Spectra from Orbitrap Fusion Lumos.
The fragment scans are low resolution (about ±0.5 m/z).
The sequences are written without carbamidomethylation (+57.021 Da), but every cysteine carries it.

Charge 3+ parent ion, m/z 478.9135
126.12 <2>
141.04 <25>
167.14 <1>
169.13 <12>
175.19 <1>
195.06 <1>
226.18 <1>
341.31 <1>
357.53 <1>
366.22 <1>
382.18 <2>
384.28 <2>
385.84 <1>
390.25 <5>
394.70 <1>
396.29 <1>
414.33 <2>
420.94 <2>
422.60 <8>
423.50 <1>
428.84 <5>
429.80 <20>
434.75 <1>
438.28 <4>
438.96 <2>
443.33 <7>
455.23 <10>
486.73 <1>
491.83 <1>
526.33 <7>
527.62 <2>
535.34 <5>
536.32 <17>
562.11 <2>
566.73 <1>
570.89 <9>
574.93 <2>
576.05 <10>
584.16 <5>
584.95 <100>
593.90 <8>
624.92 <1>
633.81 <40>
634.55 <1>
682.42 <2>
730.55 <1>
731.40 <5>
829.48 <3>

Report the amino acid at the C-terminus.
V, valine.

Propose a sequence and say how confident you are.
{"APPPSRPPPRPS[Phospho]V": 0.98}

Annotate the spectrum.
829.48	y7
633.81	y11²⁺
455.23	y12³⁺
169.13	b2
576.05	b11²⁺
731.40	y7-H3PO4
536.32	y10-H3PO4²⁺
141.04	a2
584.95	y11-H3PO4²⁺ or y10²⁺